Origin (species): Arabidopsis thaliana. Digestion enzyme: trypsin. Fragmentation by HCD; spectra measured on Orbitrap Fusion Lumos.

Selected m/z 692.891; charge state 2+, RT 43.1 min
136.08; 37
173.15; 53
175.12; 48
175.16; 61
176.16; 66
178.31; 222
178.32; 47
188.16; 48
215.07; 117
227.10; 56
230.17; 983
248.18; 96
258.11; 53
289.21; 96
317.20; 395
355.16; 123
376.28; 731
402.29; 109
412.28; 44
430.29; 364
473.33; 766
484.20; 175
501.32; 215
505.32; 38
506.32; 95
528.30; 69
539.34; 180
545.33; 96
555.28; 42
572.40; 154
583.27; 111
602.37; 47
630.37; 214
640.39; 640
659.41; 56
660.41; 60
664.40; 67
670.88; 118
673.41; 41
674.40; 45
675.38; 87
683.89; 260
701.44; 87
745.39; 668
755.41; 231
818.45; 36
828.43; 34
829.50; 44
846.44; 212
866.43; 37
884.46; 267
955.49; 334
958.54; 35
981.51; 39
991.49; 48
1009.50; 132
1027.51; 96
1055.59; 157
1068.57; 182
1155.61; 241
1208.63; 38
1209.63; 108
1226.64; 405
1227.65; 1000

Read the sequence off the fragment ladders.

The neutral mass calculated from the precursor m/z 692.891 and charge 2+ is 1383.767 Da.

The y series is read from the C-terminus and starts from water plus a proton (19.018):
y1 376.28: +357.26 = K(+229.16)
y2 539.34: +163.06 = Y
y3 640.39: +101.05 = T
y4 755.41: +115.02 = D
y5 884.46: +129.05 = E
y6 955.49: +71.03 = A
y7 1068.57: +113.08 = L/I
Subtracting the last y ion from MH+: 316.20 = S with the terminal +229.16

b fragments, read from the N-terminus, starting with one proton (1.007):
b1 317.20: +316.19 = S with the terminal +229.16
b2 430.29: +113.09 = L/I
b3 501.32: +71.03 = A
b4 630.37: +129.05 = E
b5 745.39: +115.02 = D
b6 846.44: +101.05 = T
b7 1009.50: +163.06 = Y
Interval from the last b ion to the full peptide (MH+ less H2O): 357.26 = K(+229.16)

For the matched peptide, [+229.1629]-SLAEDTYK[+229.1629], the calculated mass is 1383.765 Da. Caveat: nothing in these steps tells L from I.

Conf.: 99%
Labelled peaks:
376.28 → y1
539.34 → y2
640.39 → y3
755.41 → y4
884.46 → y5
955.49 → y6
1068.57 → y7
317.20 → b1
430.29 → b2
501.32 → b3
630.37 → b4
745.39 → b5
846.44 → b6
1009.50 → b7
412.28 → b2-H2O
828.43 → b6-H2O
991.49 → b7-H2O
289.21 → a1
402.29 → a2
473.33 → a3
602.37 → a4
818.45 → a6
981.51 → a7
683.89 → precursor-H2O++
136.08 → immonium Y
230.17 → cleaved tag